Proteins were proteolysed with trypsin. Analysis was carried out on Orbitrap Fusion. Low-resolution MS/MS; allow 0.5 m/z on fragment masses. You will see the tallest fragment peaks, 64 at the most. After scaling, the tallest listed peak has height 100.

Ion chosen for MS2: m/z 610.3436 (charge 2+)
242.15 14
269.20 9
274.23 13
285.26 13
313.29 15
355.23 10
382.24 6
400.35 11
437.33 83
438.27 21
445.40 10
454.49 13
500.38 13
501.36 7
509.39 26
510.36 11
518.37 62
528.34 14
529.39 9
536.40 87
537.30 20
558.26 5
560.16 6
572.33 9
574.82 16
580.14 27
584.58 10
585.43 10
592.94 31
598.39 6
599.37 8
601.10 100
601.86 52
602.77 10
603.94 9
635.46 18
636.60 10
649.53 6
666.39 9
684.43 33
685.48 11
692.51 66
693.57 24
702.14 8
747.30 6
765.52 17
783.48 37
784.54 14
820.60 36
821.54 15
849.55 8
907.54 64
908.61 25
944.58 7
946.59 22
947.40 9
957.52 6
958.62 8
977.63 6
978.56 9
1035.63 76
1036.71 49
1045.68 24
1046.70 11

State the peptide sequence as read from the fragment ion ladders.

The 2+ precursor at m/z 610.3436 corresponds to a neutral mass of 1218.673 Da.

y ladder as read from the C-terminus, with water plus a proton (19.018) as the base:
y2 274.23: +255.21 = a gap, perhaps R + V
y3 437.33: +163.10 = Y
y4 536.40: +99.07 = V
y5 635.46: +99.06 = V
y6 692.51: +57.05 = G
y7 820.60: +128.09 = K/Q
y8 907.54: +86.94 = S
y9 978.56: +71.02 = A
y10 1035.63: +57.07 = G
Difference between MH+ and the last y ion: 184.05 = a gap, perhaps A + L/I, or P + S

We read the b series from the N-terminus, starting from a proton (1.007):
b ion 242.15: +241.14 = a gap, perhaps K/Q + L/I
b ion 313.29: +71.14 = A
b ion 400.35: +87.06 = S
b ion 528.34: +127.99 = K/Q
b ion 684.43: +156.09 = a gap, perhaps R, or G + V
b ion 783.48: +99.05 = V
b ion 946.59: +163.11 = Y
b ion 1045.68: +99.09 = V
Final b -> MH+ less water: 155.99 = R

From these steps alone: {184.05}GAS(K/Q)GVVYVR.

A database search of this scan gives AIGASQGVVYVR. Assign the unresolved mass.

The gap of 184.05 is AI, calculated 184.121.
Total: 1218.672 Da calculated, 1218.673 Da from the precursor.

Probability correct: 0.99
Identified fragments: 601.10 [prec-H2O²⁺], 536.40 [y(4)], 437.33 [y(3)], 1035.63 [y(10)], 692.51 [y(6)], 907.54 [y(8)], 518.37 [y(4)-H2O or y(10)²⁺], 1036.71 [y(10) isotope], 783.48 [b(9)], 820.60 [y(7)], 684.43 [b(8)], 908.61 [y(8) isotope], 1045.68 [b(11)], 693.57 [y(6) isotope], 946.59 [b(10)], 438.27 [y(3) isotope], 537.30 [y(4) isotope], 635.46 [y(5)], 765.52 [b(9)-H2O], 821.54 [y(7) isotope], 313.29 [b(4)], 784.54 [b(9) isotope], 242.15 [b(3)], 528.34 [b(6)], 274.23 [y(2)], 500.38 [a(6)], 285.26 [a(4)], 454.49 [y(8)²⁺], 1046.70 [b(11) isotope], 400.35 [b(5)], 685.48 [b(8) isotope], 636.60 [y(5) isotope], 947.40 [b(10) isotope], 666.39 [b(8)-H2O], 978.56 [y(9)], 382.24 [b(5)-H2O]